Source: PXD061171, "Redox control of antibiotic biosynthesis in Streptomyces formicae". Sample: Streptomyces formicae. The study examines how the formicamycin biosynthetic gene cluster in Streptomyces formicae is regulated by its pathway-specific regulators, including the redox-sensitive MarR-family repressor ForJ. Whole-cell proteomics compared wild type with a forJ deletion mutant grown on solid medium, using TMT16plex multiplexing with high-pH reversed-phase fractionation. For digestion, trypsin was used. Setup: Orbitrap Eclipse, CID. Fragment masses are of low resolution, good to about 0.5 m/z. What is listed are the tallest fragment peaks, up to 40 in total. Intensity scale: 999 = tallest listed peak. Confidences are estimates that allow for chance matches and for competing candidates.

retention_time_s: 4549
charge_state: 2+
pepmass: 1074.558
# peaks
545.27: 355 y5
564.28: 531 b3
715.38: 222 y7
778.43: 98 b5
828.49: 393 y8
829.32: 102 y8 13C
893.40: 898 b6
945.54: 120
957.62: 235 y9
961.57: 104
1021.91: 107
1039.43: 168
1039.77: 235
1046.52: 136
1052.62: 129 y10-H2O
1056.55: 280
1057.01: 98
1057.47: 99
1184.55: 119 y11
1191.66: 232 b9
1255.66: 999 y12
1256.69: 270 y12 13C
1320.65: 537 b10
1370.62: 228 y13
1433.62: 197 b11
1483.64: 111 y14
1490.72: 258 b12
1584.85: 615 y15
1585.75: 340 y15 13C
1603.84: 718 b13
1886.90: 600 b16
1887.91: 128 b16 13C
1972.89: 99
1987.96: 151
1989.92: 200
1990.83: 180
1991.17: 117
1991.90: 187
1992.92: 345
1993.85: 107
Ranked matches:
* (tmtpro)-GSDTLDANLELGLPADSR (confidence 99%)
Mods: a TMTpro tag on the N-terminus
Intensity explained: 75%
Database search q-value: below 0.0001
Protein: Riboflavin biosynthesis protein RibBA (ribBA, A0A291Q3B6)
Location: 332-349
Protein's organism: Streptomyces formicae
Stretches of unproven order: G1-D3, N8-L9, P14-D16, S17-R18